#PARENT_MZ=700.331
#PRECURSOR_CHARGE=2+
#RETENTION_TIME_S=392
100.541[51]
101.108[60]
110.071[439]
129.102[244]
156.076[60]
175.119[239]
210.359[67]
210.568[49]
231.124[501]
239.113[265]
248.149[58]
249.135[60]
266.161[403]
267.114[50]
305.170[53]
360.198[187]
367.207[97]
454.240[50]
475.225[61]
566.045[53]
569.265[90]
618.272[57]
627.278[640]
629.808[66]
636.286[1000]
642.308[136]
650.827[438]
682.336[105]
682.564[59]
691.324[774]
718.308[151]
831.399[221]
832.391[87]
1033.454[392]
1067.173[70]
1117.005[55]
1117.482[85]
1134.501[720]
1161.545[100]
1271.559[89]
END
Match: KHTSDLGGEDNAR
Est. probability: 99%
Close rivals: none
Ions assigned: a1 (101.108); immonium H (110.071); y1 (175.119); internal HT (239.113); b2-H2O (248.149); b2-NH3 (249.135); b2 (266.161); y3 (360.198); b3 (367.207); b4 (454.240); y4 (475.225); b5 (569.265); y12-H2O^2 (627.278); y12^2 (636.286); precursor-H2O^2 (691.324); y7 (718.308); y8 (831.399); y10 (1033.454); y11-NH3 (1117.482); y11 (1134.501); y12 (1271.559)

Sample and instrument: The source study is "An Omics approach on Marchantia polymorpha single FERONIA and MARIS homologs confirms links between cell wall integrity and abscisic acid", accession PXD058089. Sample: Marchantia polymorpha. Conditions of this sample: run type: fraction series; material: thallus with rhizoids; pooled conditions: Tak-1, Tak-2, Mpfer-1, Mpmri-1; extract: strong cation exchange fractionation; fraction: SCX fraction 8. Proteins were subjected to digestion with trypsin. Fragmentation: HCD; instrument: Q Exactive Plus.